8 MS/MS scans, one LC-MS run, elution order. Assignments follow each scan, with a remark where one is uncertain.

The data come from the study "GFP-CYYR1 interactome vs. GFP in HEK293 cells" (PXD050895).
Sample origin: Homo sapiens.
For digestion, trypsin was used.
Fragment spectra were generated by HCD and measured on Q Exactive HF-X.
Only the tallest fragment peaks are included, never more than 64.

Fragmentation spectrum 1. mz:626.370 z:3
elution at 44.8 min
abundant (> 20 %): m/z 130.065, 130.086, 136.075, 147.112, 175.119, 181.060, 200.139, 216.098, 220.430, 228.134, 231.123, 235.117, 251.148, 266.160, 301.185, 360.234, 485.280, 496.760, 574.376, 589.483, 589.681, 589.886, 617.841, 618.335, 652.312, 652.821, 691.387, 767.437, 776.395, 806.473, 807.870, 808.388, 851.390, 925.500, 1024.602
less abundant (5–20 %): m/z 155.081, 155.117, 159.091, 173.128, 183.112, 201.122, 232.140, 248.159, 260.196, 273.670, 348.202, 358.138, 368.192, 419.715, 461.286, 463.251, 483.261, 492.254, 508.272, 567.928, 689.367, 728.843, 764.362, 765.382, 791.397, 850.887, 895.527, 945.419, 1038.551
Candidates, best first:
1. KHPLHLLIPHGAFQIR (favoured, 75%)
2. none of these (outside chance, 25%)
What each peak is: 175.119 = y1, 266.160 = b2, 463.251 = y8++, 691.387 = y6, 806.473 = y14++, 925.500 = y8

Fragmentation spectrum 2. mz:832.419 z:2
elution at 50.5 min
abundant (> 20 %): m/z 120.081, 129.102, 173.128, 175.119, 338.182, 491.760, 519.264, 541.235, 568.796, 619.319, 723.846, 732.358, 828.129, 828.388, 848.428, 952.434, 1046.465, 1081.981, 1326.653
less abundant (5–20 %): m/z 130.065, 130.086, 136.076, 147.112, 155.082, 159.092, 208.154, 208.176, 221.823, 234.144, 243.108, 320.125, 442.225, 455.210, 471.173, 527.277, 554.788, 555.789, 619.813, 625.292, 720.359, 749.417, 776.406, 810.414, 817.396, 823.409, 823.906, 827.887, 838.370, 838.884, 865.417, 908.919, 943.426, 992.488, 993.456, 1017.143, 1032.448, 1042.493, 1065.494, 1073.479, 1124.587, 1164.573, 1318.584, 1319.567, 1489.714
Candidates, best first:
1. SLPEEVVRETGEYR (probable, 90%)
Calculated monoisotopic mass: 1662.8213 Da
Explained intensity: 32%
Bonds covered: 5 of 13
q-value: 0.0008
Order not fixed by the main ion series: S1-L2, P3-E5, V6-E9, T10-E12
What each peak is: 136.076 = Imm-Y, 173.128 = a2, 175.119 = y1, 338.182 = y2, 455.210 = PEEV internal, 554.788 = y9++, 625.292 = y5, 723.846 = y12-NH3++, 732.358 = y12++, 823.409 = precursor-H2O++, 823.906 = precursor-NH3++, 992.488 = y8-NH3, 1326.653 = b12, 1489.714 = b13

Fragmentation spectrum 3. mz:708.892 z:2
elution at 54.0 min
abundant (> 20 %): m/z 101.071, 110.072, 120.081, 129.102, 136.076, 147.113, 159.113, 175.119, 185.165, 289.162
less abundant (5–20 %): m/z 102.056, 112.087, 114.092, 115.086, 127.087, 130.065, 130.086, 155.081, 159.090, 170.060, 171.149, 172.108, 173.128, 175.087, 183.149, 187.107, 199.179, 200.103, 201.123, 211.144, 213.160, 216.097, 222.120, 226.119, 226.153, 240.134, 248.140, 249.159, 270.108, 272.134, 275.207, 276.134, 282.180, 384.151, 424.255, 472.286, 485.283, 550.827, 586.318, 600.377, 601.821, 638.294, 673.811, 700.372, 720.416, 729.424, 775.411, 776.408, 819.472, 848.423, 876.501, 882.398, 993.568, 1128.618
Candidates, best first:
1. LIQMRPFLENR (probable, 90%)
Calculated monoisotopic mass: 1415.7707 Da
Explained intensity: 21%
Bonds covered: 3 of 10
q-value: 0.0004
Order not fixed by the main ion series: L1-R5, P6-E9
What each peak is: 101.071 = Imm-Q, 102.056 = Imm-E, 112.087 = Imm-R-NH3, 120.081 = Imm-F, 175.119 = y1, 199.179 = a2, 272.134 = y2-NH3, 289.162 = y2, 700.372 = precursor-NH3++, 775.411 = y6, 1128.618 = b9

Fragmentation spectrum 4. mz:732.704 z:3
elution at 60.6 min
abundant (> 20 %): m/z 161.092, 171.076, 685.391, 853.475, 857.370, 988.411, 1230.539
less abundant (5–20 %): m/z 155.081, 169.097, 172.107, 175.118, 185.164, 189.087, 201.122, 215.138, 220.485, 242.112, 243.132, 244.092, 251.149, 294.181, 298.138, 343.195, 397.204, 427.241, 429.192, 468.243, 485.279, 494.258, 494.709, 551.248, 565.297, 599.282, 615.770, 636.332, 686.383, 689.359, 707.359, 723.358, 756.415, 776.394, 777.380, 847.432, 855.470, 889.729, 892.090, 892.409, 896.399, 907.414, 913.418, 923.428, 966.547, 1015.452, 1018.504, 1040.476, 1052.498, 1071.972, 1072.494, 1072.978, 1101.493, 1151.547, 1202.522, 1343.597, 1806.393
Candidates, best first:
1. ARQQDEEMLELPAPAEVAAK (probable, 90%)
Calculated monoisotopic mass: 2195.0892 Da
Explained intensity: 55%
Bonds covered: 8 of 19
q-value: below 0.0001
Order not fixed by the main ion series: A1-D5, P14-K20
What each peak is: 169.097 = PA internal, 201.122 = y2-NH3, 215.138 = LE-CO internal, 243.132 = LE internal, 244.092 = QD internal, 298.138 = PAE internal, 343.195 = y7++, 397.204 = PAEV internal, 427.241 = y9++, 429.192 = b7++, 468.243 = PAEVA internal, 494.709 = b8++, 551.248 = b9++, 565.297 = PAPAEV internal, 599.282 = b5, 615.770 = b10++, 685.391 = y7, 756.415 = y8, 853.475 = y9, 857.370 = b7, 896.399 = b16-NH3++, 966.547 = y10, 988.411 = b8, 1101.493 = b9, 1230.539 = b10, 1343.597 = b11

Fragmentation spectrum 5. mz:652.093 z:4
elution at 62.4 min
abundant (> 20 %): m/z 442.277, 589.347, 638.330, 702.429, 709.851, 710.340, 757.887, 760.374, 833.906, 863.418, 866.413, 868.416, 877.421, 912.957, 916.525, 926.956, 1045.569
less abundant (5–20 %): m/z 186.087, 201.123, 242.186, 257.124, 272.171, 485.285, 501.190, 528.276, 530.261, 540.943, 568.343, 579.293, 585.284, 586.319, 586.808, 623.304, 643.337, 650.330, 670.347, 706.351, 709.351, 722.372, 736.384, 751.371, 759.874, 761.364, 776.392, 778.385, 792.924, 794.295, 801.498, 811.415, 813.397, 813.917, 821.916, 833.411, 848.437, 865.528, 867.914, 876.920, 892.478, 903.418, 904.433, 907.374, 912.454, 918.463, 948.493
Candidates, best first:
1. LKPGDQLVSVNKESMIGVSFEEAK (uncertain, 60%)
2. none of these (uncertain, 40%)
What each peak is: 201.123 = y2-NH3, 242.186 = b2, 623.304 = y5, 710.340 = y6, 813.917 = b15++, 866.413 = y8, 918.463 = y17-H2O++
Probably mixed in: AGQEDVLFPVAR, charge 2, m/z 651.35; its peaks: 257.124 = b3, 442.277 = y4, 501.190 = b5, 589.347 = y5, 702.429 = y6, 801.498 = y7, 916.525 = y8, 1045.569 = y9

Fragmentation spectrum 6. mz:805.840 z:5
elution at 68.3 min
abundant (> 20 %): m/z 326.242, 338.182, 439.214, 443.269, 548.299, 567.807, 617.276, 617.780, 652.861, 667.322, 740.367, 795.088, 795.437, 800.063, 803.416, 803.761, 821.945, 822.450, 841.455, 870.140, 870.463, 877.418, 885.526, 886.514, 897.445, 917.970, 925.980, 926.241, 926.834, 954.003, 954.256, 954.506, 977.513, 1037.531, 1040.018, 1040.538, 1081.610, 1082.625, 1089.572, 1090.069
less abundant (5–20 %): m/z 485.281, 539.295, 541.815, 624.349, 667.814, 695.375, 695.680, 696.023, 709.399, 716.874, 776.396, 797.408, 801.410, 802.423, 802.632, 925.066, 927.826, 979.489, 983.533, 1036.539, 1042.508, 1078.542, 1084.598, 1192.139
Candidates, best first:
1. VLLLKEDHEGLGISITGGKEHGVPILISEIHPGQPADR (probable, 90%)
Calculated monoisotopic mass: 4024.1746 Da
Explained intensity: 34%
Bonds covered: 11 of 37
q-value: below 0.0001
Order not fixed by the main ion series: V1-L3, L4-E9, S14-I15, T16-V23, P24-I25, L26-I30, P32-R38
What each peak is: 326.242 = b3, 439.214 = y8++, 539.295 = b9++, 548.299 = y15+++, 567.807 = b10++, 624.349 = b11++, 652.861 = b12++, 709.399 = b13++, 716.874 = y13++, 740.367 = y7, 795.088 = b23+++, 802.423 = precursor-NH3^5, 803.416 = y23+++, 821.945 = y15++, 822.450 = y15++ 13C, 870.140 = y25+++, 877.418 = y8, 926.834 = y27+++, 983.533 = y29+++, 1192.139 = b23++

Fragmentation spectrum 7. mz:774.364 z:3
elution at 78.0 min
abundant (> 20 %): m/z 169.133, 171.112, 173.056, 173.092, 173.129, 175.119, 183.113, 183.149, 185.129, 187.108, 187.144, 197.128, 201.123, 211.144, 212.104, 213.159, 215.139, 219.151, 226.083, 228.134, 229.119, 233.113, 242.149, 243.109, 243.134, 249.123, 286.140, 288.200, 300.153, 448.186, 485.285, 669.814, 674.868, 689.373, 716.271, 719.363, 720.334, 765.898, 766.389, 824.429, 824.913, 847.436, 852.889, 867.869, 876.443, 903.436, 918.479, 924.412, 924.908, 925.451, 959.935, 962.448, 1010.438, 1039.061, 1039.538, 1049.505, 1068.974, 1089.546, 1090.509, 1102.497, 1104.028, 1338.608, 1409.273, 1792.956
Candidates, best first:
1. ALGDEDDLAKREDEFVDLGDV (probable, 90%)
Calculated monoisotopic mass: 2320.0707 Da
Explained intensity: 18%
Bonds covered: 7 of 20
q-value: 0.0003
Order not fixed by the main ion series: A1-L2, D4-D7, L8-F15, V16-D17, L18-G19
What each peak is: 185.129 = b2, 233.113 = y2, 242.149 = b3, 716.271 = b7, 852.889 = b15++, 959.935 = b17++, 1068.974 = y19++, 1102.497 = b20++

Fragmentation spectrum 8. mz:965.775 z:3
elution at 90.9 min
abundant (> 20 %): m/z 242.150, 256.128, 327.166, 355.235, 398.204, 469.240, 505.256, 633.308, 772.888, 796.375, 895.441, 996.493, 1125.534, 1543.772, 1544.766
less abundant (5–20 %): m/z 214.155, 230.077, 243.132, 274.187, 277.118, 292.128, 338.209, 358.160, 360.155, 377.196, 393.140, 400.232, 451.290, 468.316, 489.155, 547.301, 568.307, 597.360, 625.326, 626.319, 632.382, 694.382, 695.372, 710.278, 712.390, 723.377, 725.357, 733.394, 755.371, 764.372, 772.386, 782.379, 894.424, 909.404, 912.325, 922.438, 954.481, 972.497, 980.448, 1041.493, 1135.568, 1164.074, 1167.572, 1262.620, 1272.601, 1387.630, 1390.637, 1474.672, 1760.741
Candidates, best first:
1. QLIIEDPYYGNDSDFETVYQQCVR (secure, 99%)
Calculated monoisotopic mass: 2894.3069 Da
Explained intensity: 51%
Bonds covered: 18 of 23
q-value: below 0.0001
Order not fixed by the main ion series: Q1-L2, P7-Y8, G10-D12, V23-R24
What each peak is: 214.155 = a2, 230.077 = ND internal, 242.150 = b2, 243.132 = IE internal, 274.187 = y2, 277.118 = FE internal, 292.128 = YQ internal, 338.209 = b3-NH3, 355.235 = b3, 358.160 = IED internal, 377.196 = y3, 451.290 = b4-NH3, 468.316 = b4, 505.256 = y4, 597.360 = b5, 633.308 = y5, 694.382 = b6-H2O, 710.278 = PYYGND internal, 712.390 = b6, 796.375 = y6, 895.441 = y7, 954.481 = b8-H2O, 972.497 = b8, 996.493 = y8, 1125.534 = y9, 1135.568 = b9, 1272.601 = y10, 1387.630 = y11, 1474.672 = y12, 1760.741 = y15